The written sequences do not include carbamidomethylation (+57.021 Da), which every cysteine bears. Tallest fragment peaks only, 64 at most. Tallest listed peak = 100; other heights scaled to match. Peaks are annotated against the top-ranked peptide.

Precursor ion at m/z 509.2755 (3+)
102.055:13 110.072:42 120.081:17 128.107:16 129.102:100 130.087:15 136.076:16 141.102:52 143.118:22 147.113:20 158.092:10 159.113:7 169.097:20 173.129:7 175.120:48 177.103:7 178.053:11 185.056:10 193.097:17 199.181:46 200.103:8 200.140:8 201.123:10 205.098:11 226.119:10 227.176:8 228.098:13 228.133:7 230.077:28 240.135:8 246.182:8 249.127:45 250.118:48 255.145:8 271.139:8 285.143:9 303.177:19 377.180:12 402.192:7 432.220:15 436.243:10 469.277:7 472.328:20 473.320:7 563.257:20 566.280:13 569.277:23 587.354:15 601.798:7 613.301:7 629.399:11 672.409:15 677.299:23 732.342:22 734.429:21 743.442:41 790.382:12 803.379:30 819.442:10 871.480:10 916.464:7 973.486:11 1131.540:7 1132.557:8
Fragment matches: 175.120 -> y_1 +R; 303.177 -> y_2 +Q; 432.220 -> y_3 +E; 569.277 -> y_4 +H; 285.143 -> y_4 2+; 732.342 -> y_5 +Y; 803.379 -> y_6 +A; 402.192 -> y_6 2+; 916.464 -> y_7 +L; 973.486 -> y_8 +G; 566.280 -> y_10 2+ +GT; 601.798 -> y_11 2+ +A; 227.176 -> b_2 +LI; 158.092 -> y_1-NH3; 199.181 -> a_2; 226.119 -> int(PAG); 102.055 -> immonium E; 110.072 -> immonium H; 136.076 -> immonium Y
Proposed peptides:
  LIPAGTGLAYHEQR | 0.99
Modifications: none
Formula: C68H108N20O20
Share of listed intensity explained: 31%
Bonds covered: 11 of 13
Stretches of unproven order: G5-T6

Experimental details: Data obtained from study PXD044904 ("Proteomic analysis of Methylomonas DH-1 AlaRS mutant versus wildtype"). Sampled organism(s): Methylomonas sp. Cell lysate proteins (100 µg) in TEAB reduced with DTT, alkylated with IAA, trypsin-digested, desalted on Oasis HLB; nanoLC on PepMap C18 50 cm, 130 min gradient; Q Exactive Plus positive mode, data-dependent top 12. Recorded for this sample: strain: DH-1; material: cells; medium: nitrate mineral salts medium with 20% methane. Proteolysis: trypsin. Precursors were fragmented using HCD; instrument: Q Exactive Plus.